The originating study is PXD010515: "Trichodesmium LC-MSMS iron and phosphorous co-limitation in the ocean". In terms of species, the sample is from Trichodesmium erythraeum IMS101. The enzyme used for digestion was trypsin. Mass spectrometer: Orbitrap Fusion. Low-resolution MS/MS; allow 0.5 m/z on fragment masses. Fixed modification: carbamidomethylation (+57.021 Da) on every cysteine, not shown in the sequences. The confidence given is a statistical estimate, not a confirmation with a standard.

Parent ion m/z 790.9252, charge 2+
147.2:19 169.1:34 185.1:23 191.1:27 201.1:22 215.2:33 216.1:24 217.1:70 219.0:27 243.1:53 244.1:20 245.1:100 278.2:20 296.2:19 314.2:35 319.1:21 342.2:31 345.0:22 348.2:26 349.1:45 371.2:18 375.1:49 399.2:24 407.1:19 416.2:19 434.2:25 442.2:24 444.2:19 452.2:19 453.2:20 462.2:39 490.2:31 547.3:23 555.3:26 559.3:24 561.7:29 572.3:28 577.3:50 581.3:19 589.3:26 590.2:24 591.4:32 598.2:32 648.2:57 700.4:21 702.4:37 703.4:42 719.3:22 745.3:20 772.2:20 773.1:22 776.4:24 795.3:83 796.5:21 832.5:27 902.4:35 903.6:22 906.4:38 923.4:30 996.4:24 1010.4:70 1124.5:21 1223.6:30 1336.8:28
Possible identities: {"LMIVEYLQELAMK": "very strong"}
Modifications: none | Monoisotopic mass: 1579.8354 Da | Precursor mass error: +0.3 ppm | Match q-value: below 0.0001 | Source protein: Beta-ketoacyl synthase (Tery_3822, Q10Y08) | Position in protein: 1013-1025 | Taxon: Trichodesmium erythraeum | Measured neutral mass: 1579.836 Da | Stretches of unproven order: L1-M2, E5-Y6
Peak labels:
147.2 19 y1
169.1 34 none
185.1 23 none
191.1 27 none
201.1 22 none
215.2 33 none
216.1 24 none
217.1 70 a2
219.0 27 none
243.1 53 none
244.1 20 none
245.1 100 b2
278.2 20 y2
296.2 19 none
314.2 35 none
319.1 21 none
342.2 31 none
345.0 22 none
348.2 26 none
349.1 45 y3
371.2 18 none
375.1 49 none
399.2 24 none
407.1 19 none
416.2 19 none
434.2 25 none
442.2 24 none
444.2 19 y4-H2O
452.2 19 none
453.2 20 none
462.2 39 y4
490.2 31 none
547.3 23 none
555.3 26 none
559.3 24 none
561.7 29 none
572.3 28 none
577.3 50 none
581.3 19 none
589.3 26 none
590.2 24 none
591.4 32 y5
598.2 32 none
648.2 57 none
700.4 21 none
702.4 37 none
703.4 42 none
719.3 22 y6
745.3 20 none
772.2 20 none
773.1 22 none
776.4 24 none
795.3 83 none
796.5 21 none
832.5 27 y7
902.4 35 none
903.6 22 none
906.4 38 none
923.4 30 none
996.4 24 none
1010.4 70 none
1124.5 21 y9
1223.6 30 y10
1336.8 28 y11